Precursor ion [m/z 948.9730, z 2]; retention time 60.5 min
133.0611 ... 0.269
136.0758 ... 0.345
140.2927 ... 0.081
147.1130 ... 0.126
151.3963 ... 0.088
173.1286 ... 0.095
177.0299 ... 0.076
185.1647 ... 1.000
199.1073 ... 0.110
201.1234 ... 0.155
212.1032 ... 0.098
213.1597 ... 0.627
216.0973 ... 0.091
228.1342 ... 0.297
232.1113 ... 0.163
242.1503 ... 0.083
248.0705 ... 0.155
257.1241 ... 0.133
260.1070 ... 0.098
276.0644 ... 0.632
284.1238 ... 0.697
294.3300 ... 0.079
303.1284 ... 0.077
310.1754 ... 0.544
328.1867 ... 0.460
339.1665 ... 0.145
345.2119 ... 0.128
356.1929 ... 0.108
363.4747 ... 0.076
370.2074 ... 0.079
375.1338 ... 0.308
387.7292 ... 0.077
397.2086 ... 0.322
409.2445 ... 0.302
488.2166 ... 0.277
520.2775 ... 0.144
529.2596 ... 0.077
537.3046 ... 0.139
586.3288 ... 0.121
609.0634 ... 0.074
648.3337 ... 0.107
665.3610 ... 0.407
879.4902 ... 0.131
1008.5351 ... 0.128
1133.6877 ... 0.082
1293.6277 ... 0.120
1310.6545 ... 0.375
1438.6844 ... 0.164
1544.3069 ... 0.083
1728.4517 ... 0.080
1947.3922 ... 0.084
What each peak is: 136.0758 is Y immonium, 147.1130 is y1, 185.1647 is a2, 213.1597 is b2, 216.0973 is int(NT), 228.1342 is int(QV), 232.1113 is int(C[Carbamidomethyl]V-CO), 242.1503 is int(IQ), 248.0705 is int(DC[Carbamidomethyl]-CO), 257.1241 is int(QQ), 260.1070 is int(C[Carbamidomethyl]V), 276.0644 is int(DC[Carbamidomethyl]), 303.1284 is int(SNT), 310.1754 is y2, 328.1867 is b3, 356.1929 is int(QQV), 370.2074 is int(IQQ), 375.1338 is int(VDC[Carbamidomethyl]), 409.2445 is y3, 488.2166 is b4, 520.2775 is y4-NH3, 537.3046 is y4, 648.3337 is y5-NH3, 665.3610 is y5, 879.4902 is y7, 1008.5351 is y8, 1293.6277 is y11-NH3, 1310.6545 is y11
Proposed peptide: LVDC[Carbamidomethyl]VSNTETIQQVYK
Confidence: 0.99
Formula: C81H133N21O29S | Share of listed intensity explained: 70% | Bond coverage: 11 of 15 | From protein: Uncharacterized protein YNL134C (YNL134C, P53912) | Location: 246-261 | Measured neutral mass: 1895.931 Da | Specificity: one end was not made by the enzyme

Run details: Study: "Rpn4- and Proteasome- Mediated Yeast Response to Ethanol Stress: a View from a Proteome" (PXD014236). The sample is from Saccharomyces cerevisiae. Proteins were cut into peptides with trypsin. The instrument was Q Exactive HF.